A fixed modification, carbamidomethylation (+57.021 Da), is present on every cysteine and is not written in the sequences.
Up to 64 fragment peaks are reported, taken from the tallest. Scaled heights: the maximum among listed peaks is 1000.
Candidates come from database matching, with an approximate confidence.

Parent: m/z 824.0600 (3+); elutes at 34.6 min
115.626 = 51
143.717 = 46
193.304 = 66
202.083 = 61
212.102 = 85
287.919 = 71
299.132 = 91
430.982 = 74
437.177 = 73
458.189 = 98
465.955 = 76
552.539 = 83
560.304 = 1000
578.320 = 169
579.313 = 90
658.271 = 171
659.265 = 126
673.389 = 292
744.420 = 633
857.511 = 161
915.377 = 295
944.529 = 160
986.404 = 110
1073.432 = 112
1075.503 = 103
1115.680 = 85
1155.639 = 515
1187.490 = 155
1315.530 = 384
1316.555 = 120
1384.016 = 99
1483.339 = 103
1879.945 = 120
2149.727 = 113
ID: (ac)-SREEDQQASNQPNSIALPGTSAK
Confidence: good, 90%
Elemental formula: C100H164N32O41 | Calculated monoisotopic mass: 2469.1732 Da | Precursor mass error: -6.1 ppm | Cleavages seen: 11 of 22 | Taxon: Homo sapiens | Precursor neutral mass: 2469.158 Da
Fragment annotation: 202.083: SN internal, 212.102: PN internal, 299.132: PNS internal, 458.189: b7++, 560.304: y6, 578.320: y12++, 658.271: b11++, 659.265: b5, 673.389: y7, 744.420: y8, 857.511: y9, 915.377: b7, 944.529: y10, 986.404: b8, 1073.432: b9, 1155.639: y12, 1187.490: b10, 1315.530: b11

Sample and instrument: Sampled organism(s): Homo sapiens. Proteins were subjected to digestion with trypsin. Fragmented by HCD.